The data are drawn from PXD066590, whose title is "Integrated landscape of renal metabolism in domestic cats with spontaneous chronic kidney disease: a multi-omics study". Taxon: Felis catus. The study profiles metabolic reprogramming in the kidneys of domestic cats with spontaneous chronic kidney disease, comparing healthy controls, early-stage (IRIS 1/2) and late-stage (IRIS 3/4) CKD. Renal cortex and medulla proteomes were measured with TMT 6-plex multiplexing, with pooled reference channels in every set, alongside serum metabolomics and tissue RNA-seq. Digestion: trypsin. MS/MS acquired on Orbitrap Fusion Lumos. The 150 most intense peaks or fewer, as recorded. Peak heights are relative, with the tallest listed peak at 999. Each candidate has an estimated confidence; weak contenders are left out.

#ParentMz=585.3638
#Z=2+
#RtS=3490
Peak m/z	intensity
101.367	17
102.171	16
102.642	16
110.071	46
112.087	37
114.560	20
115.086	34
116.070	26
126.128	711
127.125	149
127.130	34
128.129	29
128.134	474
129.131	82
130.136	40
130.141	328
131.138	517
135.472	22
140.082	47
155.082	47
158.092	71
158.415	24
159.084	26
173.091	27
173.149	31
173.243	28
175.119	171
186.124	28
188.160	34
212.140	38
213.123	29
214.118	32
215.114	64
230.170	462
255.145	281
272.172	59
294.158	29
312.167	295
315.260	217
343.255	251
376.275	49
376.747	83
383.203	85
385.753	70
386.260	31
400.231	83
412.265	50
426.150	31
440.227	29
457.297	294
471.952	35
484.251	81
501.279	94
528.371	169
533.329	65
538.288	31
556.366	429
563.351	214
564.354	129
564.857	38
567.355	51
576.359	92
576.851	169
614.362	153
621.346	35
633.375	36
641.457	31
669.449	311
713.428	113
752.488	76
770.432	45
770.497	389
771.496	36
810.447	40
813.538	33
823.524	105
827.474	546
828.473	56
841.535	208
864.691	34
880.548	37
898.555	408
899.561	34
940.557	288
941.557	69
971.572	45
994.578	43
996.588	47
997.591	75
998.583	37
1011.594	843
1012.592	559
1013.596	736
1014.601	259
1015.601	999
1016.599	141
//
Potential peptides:
1) [TMT6plex]-LNVITAGPR (99%)
Modified residues: a TMT 6/10/11-plex tag on the N-terminus; Elemental formula: C49[13C]4H93N14[15N]O14; Calculated mass: 1168.7131 Da; Explained intensity: 59%; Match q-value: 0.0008; Taxon: Felis catus
Fragment ions: {"175.12": "y1", "272.17": "y2", "400.23": "y4", "501.28": "y5", "614.36": "y6", "713.43": "y7", "827.47": "y8", "343.26": "b1", "457.30": "b2", "556.37": "b3", "669.45": "b4", "770.50": "b5", "841.54": "b6", "898.56": "b7", "158.09": "y1-NH3", "255.15": "y2-NH3", "312.17": "y3-NH3", "383.20": "y4-NH3", "484.25": "y5-NH3", "810.45": "y8-NH3", "752.49": "b5-H2O", "823.52": "b6-H2O", "880.55": "b7-H2O", "315.26": "a1", "528.37": "a3", "641.46": "a4", "813.54": "a6", "576.36": "prec-H2O^2+", "576.85": "prec-NH3^2+", "155.08": "int(GP)", "173.09": "int(TA)", "186.12": "int(NV-CO)", "214.12": "int(NV)", "112.09": "imm R-NH3", "230.17": "intact tag", "126.13": "reporter", "127.13": "reporter", "127.13": "reporter", "128.13": "reporter", "128.13": "reporter", "129.13": "reporter", "130.14": "reporter", "130.14": "reporter", "131.14": "reporter", "771.50": "b5 isotope", "828.47": "y8 isotope", "899.56": "b7 isotope"}